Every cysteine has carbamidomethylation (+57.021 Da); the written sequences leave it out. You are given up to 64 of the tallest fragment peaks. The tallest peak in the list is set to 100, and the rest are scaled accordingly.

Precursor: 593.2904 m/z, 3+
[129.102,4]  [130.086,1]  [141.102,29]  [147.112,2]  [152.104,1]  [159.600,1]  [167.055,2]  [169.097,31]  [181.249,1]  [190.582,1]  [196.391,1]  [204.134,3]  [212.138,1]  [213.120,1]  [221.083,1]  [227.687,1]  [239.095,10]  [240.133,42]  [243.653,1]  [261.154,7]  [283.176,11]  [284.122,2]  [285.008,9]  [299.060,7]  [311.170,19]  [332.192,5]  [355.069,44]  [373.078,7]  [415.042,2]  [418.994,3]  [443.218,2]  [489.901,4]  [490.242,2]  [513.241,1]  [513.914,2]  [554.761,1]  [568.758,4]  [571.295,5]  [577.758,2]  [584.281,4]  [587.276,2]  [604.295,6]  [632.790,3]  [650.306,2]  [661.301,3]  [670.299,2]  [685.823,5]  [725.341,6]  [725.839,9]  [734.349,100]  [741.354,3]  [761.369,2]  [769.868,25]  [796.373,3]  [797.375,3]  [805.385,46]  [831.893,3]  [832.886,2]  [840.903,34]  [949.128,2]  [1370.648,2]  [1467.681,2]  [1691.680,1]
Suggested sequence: PAAAPADSAREHGSQAGGK (confidence 99%)
Modifications: none
Error: -0.5 ppm
Bond coverage: 11 of 18
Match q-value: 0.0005
Source protein: Clustered mitochondria protein homolog (Cluh, A0A0R4J140)
Protein positions: 9-27
Species: Mus musculus
Measured neutral mass: 1776.849 Da
Residues whose order the peaks leave open: D7-E11, H12-Q15
Ion assignments: y1-H2O at 129.102, y1-NH3 at 130.086, a2 at 141.102, y1 at 147.112, b2 at 169.097, y2 at 204.134, a3 at 212.138, b3 at 240.133, y3 at 261.154, a4 at 283.176, int. PAD at 284.122, b4 at 311.170, y4 at 332.192, y5-NH3 at 443.218, y12-NH3 2+ at 584.281, y13 2+ at 650.306, y14 2+ at 685.823, y15-H2O 2+ at 725.341, y15-NH3 2+ at 725.839, y15 2+ at 734.349, y8 at 741.354, y16 2+ at 769.868, y17-H2O 2+ at 796.373, y17 2+ at 805.385, y18-H2O 2+ at 831.893, y18 2+ at 840.903, y14 at 1370.648, y15 at 1467.681

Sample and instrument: Species in the dataset: Homo sapiens and Mus musculus. The sample was digested using trypsin. The data come from Q Exactive.